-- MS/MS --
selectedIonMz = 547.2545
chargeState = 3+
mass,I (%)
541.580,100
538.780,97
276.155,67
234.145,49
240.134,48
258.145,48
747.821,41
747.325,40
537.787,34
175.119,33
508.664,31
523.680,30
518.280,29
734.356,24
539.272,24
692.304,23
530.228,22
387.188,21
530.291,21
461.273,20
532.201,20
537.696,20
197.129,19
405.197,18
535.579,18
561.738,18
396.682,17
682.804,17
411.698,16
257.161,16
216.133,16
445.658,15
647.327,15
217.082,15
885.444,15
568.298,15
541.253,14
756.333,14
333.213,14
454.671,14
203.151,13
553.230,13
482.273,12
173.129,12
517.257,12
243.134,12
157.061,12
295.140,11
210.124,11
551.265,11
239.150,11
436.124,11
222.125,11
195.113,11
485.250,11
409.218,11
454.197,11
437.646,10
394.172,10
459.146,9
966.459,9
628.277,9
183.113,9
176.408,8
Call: KQM(diox)EKDNSELEEK, highly likely, 85%; else another sequence or form, less likely, 15%
Calculated mass: 1638.7407 Da; Precursor error: +0.6 ppm; Intensity explained: 46%; Backbone bonds with an ion: 9 of 12; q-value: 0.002; Protein match: DNA repair protein RAD50 (RAD50, Q92878); Measured neutral mass: 1638.742 Da; Order taken from the database: M3-D6
Ion assignments: {"y2": 276.155, "y3": 405.197, "y4": 518.280, "y5": 647.327, "y6": 734.356, "y11^2": 692.304, "y12^2": 756.333, "b2": 257.161, "b6^2": 396.682, "b9^2": 561.738, "b11^2": 682.804, "b12^2": 747.325, "y2-H2O": 258.145, "y3-H2O": 387.188, "y12-NH3^2": 747.821, "b2-H2O": 239.150, "b2-NH3": 240.134, "b4-NH3": 532.201, "b9-NH3^2": 553.230, "precursor-H2O^3": 541.253, "precursor-NH3^3": 541.580, "int. SE": 217.082, "int. EL": 243.134}

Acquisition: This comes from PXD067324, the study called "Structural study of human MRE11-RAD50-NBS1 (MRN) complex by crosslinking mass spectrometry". The origin of the sample is Homo sapiens. Peptides were generated by digestion with trypsin. The instrument was Orbitrap Exploris 480. The software merged each recognised isotope cluster into one peak at charge 1.